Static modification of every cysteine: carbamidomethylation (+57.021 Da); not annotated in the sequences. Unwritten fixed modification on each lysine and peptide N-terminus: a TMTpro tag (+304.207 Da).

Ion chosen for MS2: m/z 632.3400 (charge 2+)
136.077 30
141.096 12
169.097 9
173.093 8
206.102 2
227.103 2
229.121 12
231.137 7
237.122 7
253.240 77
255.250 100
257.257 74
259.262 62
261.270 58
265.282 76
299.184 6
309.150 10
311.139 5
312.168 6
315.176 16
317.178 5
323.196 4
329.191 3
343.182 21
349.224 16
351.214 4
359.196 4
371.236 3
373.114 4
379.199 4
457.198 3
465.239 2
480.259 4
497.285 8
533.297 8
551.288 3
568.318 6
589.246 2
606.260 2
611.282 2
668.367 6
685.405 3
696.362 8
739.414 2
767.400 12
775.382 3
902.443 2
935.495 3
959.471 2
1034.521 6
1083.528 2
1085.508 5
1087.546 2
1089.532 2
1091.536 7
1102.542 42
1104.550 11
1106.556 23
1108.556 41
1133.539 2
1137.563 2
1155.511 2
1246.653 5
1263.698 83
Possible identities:
  GGNYAPAPGR (prob. 90%)
Mass error: -3.0 ppm | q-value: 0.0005
What each peak is:
136.077 30 imm. Y
141.096 12 unassigned
169.097 9 unassigned
173.093 8 unassigned
206.102 2 unassigned
227.103 2 unassigned
229.121 12 unassigned
231.137 7 unassigned
237.122 7 unassigned
253.240 77 unassigned
255.250 100 unassigned
257.257 74 unassigned
259.262 62 unassigned
261.270 58 unassigned
265.282 76 unassigned
299.184 6 unassigned
309.150 10 unassigned
311.139 5 unassigned
312.168 6 y3-NH3
315.176 16 unassigned
317.178 5 unassigned
323.196 4 unassigned
329.191 3 y3
343.182 21 unassigned
349.224 16 unassigned
351.214 4 unassigned
359.196 4 unassigned
371.236 3 unassigned
373.114 4 unassigned
379.199 4 unassigned
457.198 3 unassigned
465.239 2 unassigned
480.259 4 y5-NH3
497.285 8 y5
533.297 8 b3
551.288 3 y6-NH3
568.318 6 y6
589.246 2 unassigned
606.260 2 unassigned
611.282 2 unassigned
668.367 6 a4
685.405 3 unassigned
696.362 8 b4
739.414 2 unassigned
767.400 12 b5
775.382 3 unassigned
902.443 2 y9
935.495 3 b7
959.471 2 unassigned
1034.521 6 unassigned
1083.528 2 unassigned
1085.508 5 unassigned
1087.546 2 unassigned
1089.532 2 unassigned
1091.536 7 unassigned
1102.542 42 unassigned
1104.550 11 unassigned
1106.556 23 unassigned
1108.556 41 unassigned
1133.539 2 unassigned
1137.563 2 unassigned
1155.511 2 unassigned
1246.653 5 unassigned
1263.698 83 unassigned

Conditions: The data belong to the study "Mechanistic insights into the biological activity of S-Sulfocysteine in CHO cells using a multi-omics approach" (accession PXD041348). The analysed material came from Cricetulus griseus. Sample conditions: run type: fraction series; strain: CHO-K1 GS; material: cells; extract: tryptic peptides, high pH reversed-phase fraction; fraction: fraction 2. Peptides were produced with trypsin as the protease. Mass spectrometer: timsTOF Pro.